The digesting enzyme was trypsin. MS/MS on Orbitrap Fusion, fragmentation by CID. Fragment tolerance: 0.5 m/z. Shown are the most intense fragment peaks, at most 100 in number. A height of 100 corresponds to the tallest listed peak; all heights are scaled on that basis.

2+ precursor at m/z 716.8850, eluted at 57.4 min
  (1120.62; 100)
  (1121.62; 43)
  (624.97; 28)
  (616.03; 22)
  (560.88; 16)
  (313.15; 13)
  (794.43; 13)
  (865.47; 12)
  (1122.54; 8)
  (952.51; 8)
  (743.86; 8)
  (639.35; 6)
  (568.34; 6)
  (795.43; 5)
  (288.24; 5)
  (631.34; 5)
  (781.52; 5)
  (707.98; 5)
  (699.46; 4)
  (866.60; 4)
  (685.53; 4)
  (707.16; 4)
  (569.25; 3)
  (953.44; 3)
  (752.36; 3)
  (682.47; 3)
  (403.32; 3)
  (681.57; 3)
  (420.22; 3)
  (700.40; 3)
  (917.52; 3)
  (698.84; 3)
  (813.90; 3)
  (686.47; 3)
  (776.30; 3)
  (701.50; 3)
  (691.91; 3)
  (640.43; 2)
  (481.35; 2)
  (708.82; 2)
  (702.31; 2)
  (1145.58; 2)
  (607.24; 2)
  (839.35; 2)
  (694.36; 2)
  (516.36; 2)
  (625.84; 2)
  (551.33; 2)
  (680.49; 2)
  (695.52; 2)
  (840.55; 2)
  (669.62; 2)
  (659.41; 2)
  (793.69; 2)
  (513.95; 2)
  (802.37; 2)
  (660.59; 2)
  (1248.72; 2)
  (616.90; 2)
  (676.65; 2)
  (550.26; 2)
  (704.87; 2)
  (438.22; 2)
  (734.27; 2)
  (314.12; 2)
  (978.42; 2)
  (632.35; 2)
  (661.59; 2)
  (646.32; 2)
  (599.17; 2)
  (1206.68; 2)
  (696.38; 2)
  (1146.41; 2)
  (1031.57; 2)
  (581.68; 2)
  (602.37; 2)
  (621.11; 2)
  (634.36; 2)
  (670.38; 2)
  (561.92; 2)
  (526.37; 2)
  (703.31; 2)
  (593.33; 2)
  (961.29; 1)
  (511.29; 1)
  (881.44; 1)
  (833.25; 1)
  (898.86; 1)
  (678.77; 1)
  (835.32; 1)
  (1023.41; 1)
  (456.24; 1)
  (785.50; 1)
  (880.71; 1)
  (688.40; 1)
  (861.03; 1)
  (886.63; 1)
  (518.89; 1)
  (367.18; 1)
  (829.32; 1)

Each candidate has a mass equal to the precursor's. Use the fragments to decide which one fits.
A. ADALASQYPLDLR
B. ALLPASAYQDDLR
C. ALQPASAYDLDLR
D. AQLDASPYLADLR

Pick C, ALQPASAYDLDLR. b and y ions with a match: 7 for A, 9 for B, 20 for C and 8 for D.

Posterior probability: 0.99
Assignments: y2 at 288.24; y3 at 403.32; y4 at 516.36; y5 at 631.34; y6 at 794.43; y7 at 865.47; y8 at 952.51; y10 at 1120.62; y10++ at 560.88; y11++ at 624.97; y12++ at 681.57; b3 at 313.15; b5 at 481.35; b6 at 568.34; b7 at 639.35; b9 at 917.52; b11 at 1145.58; y11-H2O++ at 616.03; b6-NH3 at 551.33; parent-H2O++ at 707.98; y5 isotope at 632.35; b7 isotope at 640.43; y6 isotope at 795.43; y7 isotope at 866.60; y8 isotope at 953.44; y10 isotope at 1121.62; b11 isotope at 1146.41